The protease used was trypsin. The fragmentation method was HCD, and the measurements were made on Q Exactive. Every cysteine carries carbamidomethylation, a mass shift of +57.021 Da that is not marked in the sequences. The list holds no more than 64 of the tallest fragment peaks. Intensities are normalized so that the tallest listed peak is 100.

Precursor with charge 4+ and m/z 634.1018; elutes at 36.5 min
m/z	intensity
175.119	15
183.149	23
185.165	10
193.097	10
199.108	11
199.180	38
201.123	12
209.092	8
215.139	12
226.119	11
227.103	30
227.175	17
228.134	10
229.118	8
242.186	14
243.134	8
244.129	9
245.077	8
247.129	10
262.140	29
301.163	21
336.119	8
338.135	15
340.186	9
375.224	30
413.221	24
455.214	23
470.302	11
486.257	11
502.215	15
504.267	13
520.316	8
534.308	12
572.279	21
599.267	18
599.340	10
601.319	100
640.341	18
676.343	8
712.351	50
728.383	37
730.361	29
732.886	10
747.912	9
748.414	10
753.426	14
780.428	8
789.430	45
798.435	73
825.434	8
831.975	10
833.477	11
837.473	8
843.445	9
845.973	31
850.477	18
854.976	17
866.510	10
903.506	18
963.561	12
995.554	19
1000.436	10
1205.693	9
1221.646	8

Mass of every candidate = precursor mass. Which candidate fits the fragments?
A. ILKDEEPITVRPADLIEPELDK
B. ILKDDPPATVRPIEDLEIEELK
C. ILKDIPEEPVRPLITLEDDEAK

Pick A, ILKDEEPITVRPADLIEPELDK.

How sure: 99%
Annotated peaks: 262.140 [y2] | 375.224 [y3] | 504.267 [y4] | 601.319 [y5] | 301.163 [y5(2+)] | 730.361 [y6] | 843.445 [y7] | 747.912 [y13(2+)] | 798.435 [y14(2+)] | 854.976 [y15(2+)] | 903.506 [y16(2+)] | 227.175 [b2] | 470.302 [b4] | 599.340 [b5] | 728.383 [b6] | 825.434 [b7] | 413.221 [b7(2+)] | 789.430 [b14(2+)] | 845.973 [b15(2+)] | 244.129 [y2-H2O] | 486.257 [y4-H2O] | 712.351 [y6-H2O] | 1221.646 [y11-H2O] | 780.428 [b14-H2O(2+)] | 199.180 [a2] | 199.108 [EP-CO internal] | 201.123 [TV internal] | 209.092 [EP-H2O internal] | 215.139 [IT internal] | 227.103 [EP internal] | 229.118 [DL internal] | 242.186 [LK internal] | 243.134 [IE internal] | 245.077 [DE internal] | 340.186 [EPI internal] | 455.214 [PELD internal] | 502.215 [KDEE internal] | 748.414 [y13(2+) 13C]